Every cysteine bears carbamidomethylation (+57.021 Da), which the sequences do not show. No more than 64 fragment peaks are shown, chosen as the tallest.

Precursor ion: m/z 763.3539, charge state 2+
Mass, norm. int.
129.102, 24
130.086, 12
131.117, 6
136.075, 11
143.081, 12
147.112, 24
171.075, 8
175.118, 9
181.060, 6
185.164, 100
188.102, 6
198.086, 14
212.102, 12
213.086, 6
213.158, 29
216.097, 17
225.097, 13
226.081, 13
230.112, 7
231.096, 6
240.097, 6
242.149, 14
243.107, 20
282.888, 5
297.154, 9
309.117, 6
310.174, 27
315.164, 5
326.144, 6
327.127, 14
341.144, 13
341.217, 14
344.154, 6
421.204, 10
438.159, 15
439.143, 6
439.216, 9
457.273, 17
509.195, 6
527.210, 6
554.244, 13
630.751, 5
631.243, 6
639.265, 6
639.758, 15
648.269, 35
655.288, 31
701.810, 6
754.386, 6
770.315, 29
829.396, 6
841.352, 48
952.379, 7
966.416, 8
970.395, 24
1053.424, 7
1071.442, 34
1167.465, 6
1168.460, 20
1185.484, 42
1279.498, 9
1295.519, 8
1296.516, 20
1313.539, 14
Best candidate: VIQNTEADTDEYK (99%)
PTMs: none | Chemical formula: C64H100N16O27 | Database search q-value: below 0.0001 | From protein: Rho/rac guanine nucleotide exchange factor (GEF) 18a (arhgef18a, A0A671Z001) | Location: 369-381 | Species: Sparus aurata | Observed mass: 1524.693 Da | Order taken from the database: V1-I2
What each peak is:
147.112	y1
310.174	y2
439.216	y3
554.244	y4
655.288	y5
770.315	y6
841.352	y7
970.395	y8
1071.442	y9
1185.484	y10
1313.539	y11
213.158	b2
341.217	b3
129.102	y1-H2O
130.086	y1-NH3
421.204	y3-H2O
952.379	y8-H2O
1053.424	y9-H2O
1167.465	y10-H2O
1168.460	y10-NH3
1296.516	y11-NH3
648.269	y11-H2O(2+)
185.164	a2
188.102	internal NT-CO
198.086	internal NT-H2O
213.086	internal TE-H2O
216.097	internal NT
231.096	internal TE
242.149	internal IQ
243.107	internal QN
326.144	internal QNT-H2O
344.154	internal QNT
136.075	imm. Y

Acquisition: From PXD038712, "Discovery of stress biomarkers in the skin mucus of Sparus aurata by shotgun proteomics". Species: Sparus aurata. Sample conditions: material: skin mucus; treatment: hypoxia. The sample was digested using trypsin. MS/MS acquired on Q Exactive.